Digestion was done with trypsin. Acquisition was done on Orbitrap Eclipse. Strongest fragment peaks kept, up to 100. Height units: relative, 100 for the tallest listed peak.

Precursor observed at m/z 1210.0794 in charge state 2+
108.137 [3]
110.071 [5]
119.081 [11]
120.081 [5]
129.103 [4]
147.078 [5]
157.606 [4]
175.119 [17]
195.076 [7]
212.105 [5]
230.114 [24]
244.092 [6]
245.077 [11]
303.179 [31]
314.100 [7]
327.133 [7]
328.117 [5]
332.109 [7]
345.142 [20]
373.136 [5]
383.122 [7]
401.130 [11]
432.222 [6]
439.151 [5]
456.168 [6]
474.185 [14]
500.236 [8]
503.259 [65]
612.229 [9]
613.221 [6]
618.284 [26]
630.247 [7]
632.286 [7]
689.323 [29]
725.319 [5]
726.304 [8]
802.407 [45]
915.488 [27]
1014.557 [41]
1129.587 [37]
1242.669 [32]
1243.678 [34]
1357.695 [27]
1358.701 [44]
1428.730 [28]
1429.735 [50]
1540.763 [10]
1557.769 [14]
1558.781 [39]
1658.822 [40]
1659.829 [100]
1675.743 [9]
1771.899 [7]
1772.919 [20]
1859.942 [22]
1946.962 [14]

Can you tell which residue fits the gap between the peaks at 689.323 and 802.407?
A gap of 113.084 fits leucine or isoleucine (L/I), residue mass 113.084.

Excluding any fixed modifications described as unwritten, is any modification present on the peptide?
No, nothing to report.

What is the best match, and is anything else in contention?
1. TQDESSITEADIDVILADAEQR	confident

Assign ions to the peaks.
mz,ion
175.119,y1
303.179,y2
432.222,y3
503.259,y4
618.284,y5
689.323,y6
802.407,y7
915.488,y8
1014.557,y9
1129.587,y10
1242.669,y11
1357.695,y12
1428.730,y13
1557.769,y14
1658.822,y15
1771.899,y16
230.114,b2
345.142,b3
474.185,b4
1540.763,y14-NH3
212.105,b2-H2O
327.133,b3-H2O
328.117,b3-NH3
456.168,b4-H2O
244.092,internal QD
245.077,internal DE
314.100,internal DES-H2O
332.109,internal DES
373.136,internal QDE
1243.678,y11 M+1
1358.701,y12 M+1

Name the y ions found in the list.
y1, y2, y3, y4, y5, y6, y7, y8, y9, y10, y11, y12, y13, y14, y15 and y16.

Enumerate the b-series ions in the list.
b2, b3 and b4.

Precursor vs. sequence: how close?
Calculated m/z 1210.0772 implies an error of +1.8 ppm.

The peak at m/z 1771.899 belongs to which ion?
Peak at m/z 1771.899, assigned y16: the last 16 residues (ITEADIDVILADAEQR), charge 1+.